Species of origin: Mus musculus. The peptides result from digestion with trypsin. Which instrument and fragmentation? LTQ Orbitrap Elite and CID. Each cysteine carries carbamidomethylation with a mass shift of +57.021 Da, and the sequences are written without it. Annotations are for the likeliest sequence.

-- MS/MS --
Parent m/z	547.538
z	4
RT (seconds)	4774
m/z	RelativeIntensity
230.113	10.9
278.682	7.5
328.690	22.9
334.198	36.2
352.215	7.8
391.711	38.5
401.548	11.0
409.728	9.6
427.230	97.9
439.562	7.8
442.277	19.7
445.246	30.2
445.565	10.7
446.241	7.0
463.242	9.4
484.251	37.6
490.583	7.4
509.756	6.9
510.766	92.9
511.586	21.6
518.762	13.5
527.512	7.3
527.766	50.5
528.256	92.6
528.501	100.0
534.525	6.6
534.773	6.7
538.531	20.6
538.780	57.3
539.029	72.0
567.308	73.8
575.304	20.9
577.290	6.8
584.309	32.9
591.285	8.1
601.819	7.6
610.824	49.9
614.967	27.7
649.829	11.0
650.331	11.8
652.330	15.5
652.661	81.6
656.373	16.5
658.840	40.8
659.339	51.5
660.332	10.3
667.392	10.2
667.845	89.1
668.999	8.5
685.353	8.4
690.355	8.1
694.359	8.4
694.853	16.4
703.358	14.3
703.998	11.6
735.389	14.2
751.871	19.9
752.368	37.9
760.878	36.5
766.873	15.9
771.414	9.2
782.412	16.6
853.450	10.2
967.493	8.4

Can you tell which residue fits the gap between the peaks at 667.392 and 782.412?
The gap equals 115.020 and corresponds to aspartate (D), which has a residue mass of 115.027.

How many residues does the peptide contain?
It has 20 residues.

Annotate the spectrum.
| m/z | ion |
|---|---|
| 334.198 | b6^2+ |
| 352.215 | y6^2+ |
| 391.711 | b7^2+ |
| 409.728 | y7^2+ |
| 427.230 | b8^2+ |
| 442.277 | b4 |
| 445.246 | y8^2+ |
| 445.565 | y12^3+ |
| 484.251 | b9^2+ |
| 510.766 | y9^2+ |
| 518.762 | b10-H2O^2+ |
| 527.766 | b10^2+ |
| 567.308 | y10^2+ |
| 575.304 | b11-H2O^2+ |
| 584.309 | b11^2+ |
| 601.819 | y11-H2O^2+ |
| 610.824 | y11^2+ |
| 649.829 | b12^2+ |
| 650.331 | b12^2+ M+1 |
| 658.840 | y12-H2O^2+ |
| 659.339 | y12-H2O^2+ M+1 |
| 667.392 | b6 |
| 667.845 | y12^2+ |
| 685.353 | b13^2+ |
| 694.359 | y13-H2O^2+ |
| 694.853 | y13-NH3^2+ |
| 703.358 | y13^2+ |
| 751.871 | y14-H2O^2+ |
| 752.368 | y14-NH3^2+ |
| 760.878 | y14^2+ |
| 782.412 | b7 |
| 853.450 | b8 |
| 967.493 | b9 |

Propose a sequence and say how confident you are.
VRVSPQDANSLMAN(+0.98)GTLTRR, probable, 95%

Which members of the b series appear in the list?
b4, b6, b7, b8, b9, b10, b11, b12 and b13.

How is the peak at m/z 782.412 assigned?
m/z 782.412: b7, the first 7 residues (VRVSPQD), charge 1+.